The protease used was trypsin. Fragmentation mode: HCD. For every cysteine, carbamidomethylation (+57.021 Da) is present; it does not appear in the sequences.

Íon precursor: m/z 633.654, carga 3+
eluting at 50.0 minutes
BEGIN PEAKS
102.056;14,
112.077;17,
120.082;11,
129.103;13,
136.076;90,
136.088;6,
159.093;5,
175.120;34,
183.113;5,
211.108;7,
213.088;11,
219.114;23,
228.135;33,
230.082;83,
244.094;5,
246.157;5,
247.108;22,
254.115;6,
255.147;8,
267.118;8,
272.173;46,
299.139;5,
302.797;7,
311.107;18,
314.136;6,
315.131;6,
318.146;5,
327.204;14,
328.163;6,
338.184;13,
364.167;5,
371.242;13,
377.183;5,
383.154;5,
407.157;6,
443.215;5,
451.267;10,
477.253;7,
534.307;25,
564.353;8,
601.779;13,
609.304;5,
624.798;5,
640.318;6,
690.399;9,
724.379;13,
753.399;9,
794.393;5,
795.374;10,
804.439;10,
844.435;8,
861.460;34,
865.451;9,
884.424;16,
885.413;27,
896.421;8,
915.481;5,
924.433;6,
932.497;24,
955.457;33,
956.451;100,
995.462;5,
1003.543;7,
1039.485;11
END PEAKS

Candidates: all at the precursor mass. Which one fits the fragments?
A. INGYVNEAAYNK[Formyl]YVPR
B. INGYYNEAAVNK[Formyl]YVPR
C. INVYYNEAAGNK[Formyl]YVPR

The answer is INVYYNEAAGNK[Formyl]YVPR, option C.

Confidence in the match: 90%
Marked peaks:
mz,ion
102.06,immonium E
136.08,immonium Y
175.12,y1
211.11,b2-NH3
228.14,b2
255.15,y2-NH3
272.17,y2
315.13,int. NEA
327.20,b3
328.16,int. GNK[Formyl]
371.24,y3
377.18,int. NVY
407.16,int. YNE
534.31,y4
690.40,y5
804.44,y6
844.44,y7-NH3
861.46,y7
884.42,y15-H2O^2
896.42,b7
915.48,y8-NH3
932.50,y8
1003.54,y9